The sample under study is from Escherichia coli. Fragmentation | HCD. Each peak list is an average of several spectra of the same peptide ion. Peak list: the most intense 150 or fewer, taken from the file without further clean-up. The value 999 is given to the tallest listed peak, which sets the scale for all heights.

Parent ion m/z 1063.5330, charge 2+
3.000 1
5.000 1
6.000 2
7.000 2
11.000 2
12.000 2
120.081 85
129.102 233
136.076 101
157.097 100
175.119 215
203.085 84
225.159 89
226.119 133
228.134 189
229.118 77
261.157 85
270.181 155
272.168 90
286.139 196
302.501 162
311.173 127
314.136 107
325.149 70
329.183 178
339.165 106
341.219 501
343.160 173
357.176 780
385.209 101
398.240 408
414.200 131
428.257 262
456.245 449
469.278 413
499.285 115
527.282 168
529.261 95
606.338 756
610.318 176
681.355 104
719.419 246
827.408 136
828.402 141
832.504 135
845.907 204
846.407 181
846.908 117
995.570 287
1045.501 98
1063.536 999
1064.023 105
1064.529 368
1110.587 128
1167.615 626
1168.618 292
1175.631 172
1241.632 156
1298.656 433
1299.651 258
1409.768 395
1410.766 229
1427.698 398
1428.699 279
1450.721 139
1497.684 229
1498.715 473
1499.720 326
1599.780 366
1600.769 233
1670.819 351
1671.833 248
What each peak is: 341.219 is y3, 398.240 is y4, 469.278 is y5, 606.338 is y6, 719.419 is y7, 832.504 is y8, 995.570 is y9, 1110.587 is y10, 1167.615 is y11, 1298.656 is y12, 1427.698 is y13, 1599.780 is y15, 1670.819 is y16, 357.176 is b4, 456.245 is b5, 527.282 is b6, 828.402 is b9, 129.102 is y1-H2O, 339.165 is b4-H2O, 610.318 is b7-H2O, 681.355 is b8-H2O, 329.183 is a4, 428.257 is a5, 499.285 is a6, 1063.536 is precursor^2+, 157.097 is int GV, 226.119 is int AGP, 228.134 is int GVA, 229.118 is int DI, 270.181 is int IGV, 286.139 is int DIG, 385.209 is int DIGV, 136.076 is Imm-Y, 1064.023 is precursor^2+ 13C, 1168.618 is y11 13C, 1299.651 is y12 13C, 1428.699 is y13 13C, 1600.769 is y15 13C, 1671.833 is y16 13C
Candidates:
1. ADIGVATAEMGDYLIHAGPPK (confidence 0.99)
PTMs: none
Residues whose order the peaks leave open: A1-G4, T7-A8, P19-K21